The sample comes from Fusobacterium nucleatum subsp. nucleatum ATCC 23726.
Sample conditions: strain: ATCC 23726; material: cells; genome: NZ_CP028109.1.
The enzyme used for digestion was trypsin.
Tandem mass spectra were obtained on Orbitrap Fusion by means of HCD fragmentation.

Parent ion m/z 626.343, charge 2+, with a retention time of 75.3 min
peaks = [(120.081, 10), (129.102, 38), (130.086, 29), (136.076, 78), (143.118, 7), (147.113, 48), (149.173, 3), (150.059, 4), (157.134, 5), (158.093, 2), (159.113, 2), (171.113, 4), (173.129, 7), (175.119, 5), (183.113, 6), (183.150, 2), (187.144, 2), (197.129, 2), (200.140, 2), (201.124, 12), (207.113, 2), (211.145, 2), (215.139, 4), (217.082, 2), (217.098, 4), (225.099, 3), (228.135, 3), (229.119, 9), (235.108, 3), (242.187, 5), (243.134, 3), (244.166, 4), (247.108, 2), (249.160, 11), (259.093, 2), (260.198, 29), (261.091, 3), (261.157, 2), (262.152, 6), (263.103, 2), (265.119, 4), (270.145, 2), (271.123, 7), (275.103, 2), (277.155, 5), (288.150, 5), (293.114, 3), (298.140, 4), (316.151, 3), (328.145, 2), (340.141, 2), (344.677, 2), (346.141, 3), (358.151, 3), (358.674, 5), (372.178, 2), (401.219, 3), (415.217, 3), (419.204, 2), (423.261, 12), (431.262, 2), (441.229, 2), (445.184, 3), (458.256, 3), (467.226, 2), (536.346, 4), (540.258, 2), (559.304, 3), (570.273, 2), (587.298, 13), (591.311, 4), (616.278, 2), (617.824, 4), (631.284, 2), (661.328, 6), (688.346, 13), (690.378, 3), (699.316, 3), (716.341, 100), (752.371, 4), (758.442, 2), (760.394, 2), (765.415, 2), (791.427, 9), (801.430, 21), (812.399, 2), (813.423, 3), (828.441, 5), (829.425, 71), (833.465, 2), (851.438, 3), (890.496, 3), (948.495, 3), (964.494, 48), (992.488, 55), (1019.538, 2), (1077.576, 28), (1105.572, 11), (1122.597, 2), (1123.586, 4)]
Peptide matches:
#1 MRGLEEIYLK (confidence 99%)
Mods: none; Elemental formula: C56H94N14O16S; Intensity explained: 76%; Bonds covered: 7 of 9; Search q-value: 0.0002; Source protein: Thioredoxin family protein (HMPREF0397_0930, D5RCJ5); Species: Fusobacterium nucleatum; Measured neutral mass: 1250.671 Da; Stretches of unproven order: M1-R2, G3-L4
Peak identities: {"y1-18": 129.102, "y1-17": 130.086, "imm(Y)": 136.076, "int GL-28": 143.118, "y1": 147.113, "int GL": 171.113, "int LE-28": 215.139, "y2-18": 242.187, "int LE": 243.134, "int IY-28": 249.160, "int EE": 259.093, "y2": 260.198, "b2-17": 271.123, "int IY": 277.155, "b2": 288.150, "b3-17": 328.145, "b6^2": 358.674, "int LEE": 372.178, "b7^2": 415.217, "y3": 423.261, "b4-17": 441.229, "b4": 458.256, "y4": 536.346, "a5": 559.304, "b5-17": 570.273, "b5": 587.298, "prec-17^2": 617.824, "a6": 688.346, "b6-17": 699.316, "b6": 716.341, "a7": 801.430, "b7-17": 812.399, "b7": 829.425, "y7-17": 890.496, "a8": 964.494, "b8": 992.488, "a9": 1077.576, "b9": 1105.572}